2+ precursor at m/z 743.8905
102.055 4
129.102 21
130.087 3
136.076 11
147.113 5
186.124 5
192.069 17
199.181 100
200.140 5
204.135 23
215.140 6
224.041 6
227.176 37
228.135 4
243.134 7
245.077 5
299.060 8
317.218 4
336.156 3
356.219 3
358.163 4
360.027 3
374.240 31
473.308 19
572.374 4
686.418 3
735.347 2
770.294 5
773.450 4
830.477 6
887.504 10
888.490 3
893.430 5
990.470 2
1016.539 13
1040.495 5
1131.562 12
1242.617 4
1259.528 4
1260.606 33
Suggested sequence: none found
Precursor neutral mass: 1485.766 Da

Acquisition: This one is from Bacillus subtilis subsp. subtilis str. 168. Conditions of this sample: strain: 168. For digestion, trypsin was used. Spectra from Q Exactive.